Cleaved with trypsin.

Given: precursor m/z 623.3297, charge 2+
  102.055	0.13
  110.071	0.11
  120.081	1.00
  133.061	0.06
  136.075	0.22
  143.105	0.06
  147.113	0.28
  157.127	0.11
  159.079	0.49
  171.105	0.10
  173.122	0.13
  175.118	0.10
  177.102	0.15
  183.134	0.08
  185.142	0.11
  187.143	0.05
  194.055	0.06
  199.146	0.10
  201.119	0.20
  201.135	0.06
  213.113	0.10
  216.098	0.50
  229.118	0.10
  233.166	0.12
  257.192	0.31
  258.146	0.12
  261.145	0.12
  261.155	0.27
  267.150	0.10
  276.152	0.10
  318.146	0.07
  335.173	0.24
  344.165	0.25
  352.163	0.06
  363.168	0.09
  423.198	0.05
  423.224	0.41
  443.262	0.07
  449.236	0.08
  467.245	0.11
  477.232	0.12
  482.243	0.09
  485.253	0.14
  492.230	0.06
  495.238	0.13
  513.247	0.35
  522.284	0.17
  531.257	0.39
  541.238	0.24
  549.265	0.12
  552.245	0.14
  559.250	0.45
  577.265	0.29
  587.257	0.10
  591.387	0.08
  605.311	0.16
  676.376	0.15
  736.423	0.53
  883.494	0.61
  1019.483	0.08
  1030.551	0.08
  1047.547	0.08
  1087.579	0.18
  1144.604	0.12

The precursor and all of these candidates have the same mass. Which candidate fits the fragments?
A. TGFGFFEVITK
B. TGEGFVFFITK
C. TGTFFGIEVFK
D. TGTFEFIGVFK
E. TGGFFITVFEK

Answer: E
The b and y ion matches total 7 for A, 4 for B, 5 for C, 4 for D and 12 for E.

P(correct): 99%
Interpreted peaks:
102.055 → imm. E
120.081 → imm. F
147.113 → y1
159.079 → b2
216.098 → b3
258.146 → y2-H2O
276.152 → y2
335.173 → a4
352.163 → internal-GFF
363.168 → b4
423.224 → y3
477.232 → internal-TVFE
492.230 → b5-H2O
522.284 → y4
605.311 → b6-H2O
736.423 → y6
883.494 → y7
1030.551 → y8
1087.579 → y9
1144.604 → y10